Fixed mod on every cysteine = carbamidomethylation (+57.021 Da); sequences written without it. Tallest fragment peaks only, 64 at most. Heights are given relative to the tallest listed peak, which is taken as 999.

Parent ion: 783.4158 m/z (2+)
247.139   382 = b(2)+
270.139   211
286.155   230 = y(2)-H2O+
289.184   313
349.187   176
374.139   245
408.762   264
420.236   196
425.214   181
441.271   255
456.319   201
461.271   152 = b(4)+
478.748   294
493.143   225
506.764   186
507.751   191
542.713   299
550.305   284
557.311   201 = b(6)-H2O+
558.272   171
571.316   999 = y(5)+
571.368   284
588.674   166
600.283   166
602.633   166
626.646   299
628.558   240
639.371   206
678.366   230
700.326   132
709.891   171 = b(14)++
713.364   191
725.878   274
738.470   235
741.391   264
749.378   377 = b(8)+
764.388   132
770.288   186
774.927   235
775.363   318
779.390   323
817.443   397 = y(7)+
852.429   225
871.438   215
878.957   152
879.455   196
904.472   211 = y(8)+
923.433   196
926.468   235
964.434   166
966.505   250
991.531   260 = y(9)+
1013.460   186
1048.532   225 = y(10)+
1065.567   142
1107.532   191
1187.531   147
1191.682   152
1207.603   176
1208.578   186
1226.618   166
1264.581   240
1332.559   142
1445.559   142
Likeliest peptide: VFLTGGSSFVPAVRE
ID confidence: 99%
PTMs: none
Elemental formula: C72H112N18O21
Calculated monoisotopic mass: 1564.8249 Da
Error: -5.0 ppm
Bond coverage: 8 of 14
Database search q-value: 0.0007
Protein match: Chaperone protein dnaK (CCNA_01543, A0A0H3C6X4)
Protein positions: 391-405
Taxon: Caulobacter vibrioides
Termini: one end was not made by the enzyme
Residues whose order the peaks leave open: V1-F2, L3-T4, F9-V10, P11-R14

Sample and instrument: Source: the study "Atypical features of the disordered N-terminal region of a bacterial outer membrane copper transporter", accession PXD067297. organism=Caulobacter vibrioides NA1000. The sample: strain: NA1000; medium: PYE. Digested with trypsin. The measurements were made on timsTOF Pro.